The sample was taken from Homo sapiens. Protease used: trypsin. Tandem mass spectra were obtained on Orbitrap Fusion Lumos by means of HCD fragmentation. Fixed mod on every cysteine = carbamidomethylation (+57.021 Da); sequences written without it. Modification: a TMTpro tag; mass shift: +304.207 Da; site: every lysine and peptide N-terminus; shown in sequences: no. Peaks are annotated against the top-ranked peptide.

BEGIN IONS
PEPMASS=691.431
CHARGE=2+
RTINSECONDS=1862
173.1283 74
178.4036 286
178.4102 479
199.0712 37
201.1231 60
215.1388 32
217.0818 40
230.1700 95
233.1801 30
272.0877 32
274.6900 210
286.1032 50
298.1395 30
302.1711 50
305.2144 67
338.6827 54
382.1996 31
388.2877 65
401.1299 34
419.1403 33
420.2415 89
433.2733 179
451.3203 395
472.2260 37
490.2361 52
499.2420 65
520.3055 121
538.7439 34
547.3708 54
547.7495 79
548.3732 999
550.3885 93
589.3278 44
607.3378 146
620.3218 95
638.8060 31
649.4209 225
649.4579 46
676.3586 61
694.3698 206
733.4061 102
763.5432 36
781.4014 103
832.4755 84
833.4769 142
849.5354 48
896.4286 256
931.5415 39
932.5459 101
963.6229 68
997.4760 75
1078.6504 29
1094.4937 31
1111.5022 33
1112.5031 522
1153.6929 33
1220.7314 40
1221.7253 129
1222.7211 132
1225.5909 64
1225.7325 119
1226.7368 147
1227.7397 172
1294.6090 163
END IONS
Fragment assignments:
  305.2144 tag ion
  420.2415 b1
  451.3203 y1
  550.3885 y2
  620.3218 b3
  649.4579 y3
  733.4061 b4
  832.4755 b5
  931.5415 b6
Suggested sequence: DAEIVVK [strong]
Modifications: only the fixed ones
Elemental formula: C50[13C]14H110N10[15N]4O18
Calculated mass: 1380.8474 Da
Matched intensity: 13%
Bonds covered: 5 of 6
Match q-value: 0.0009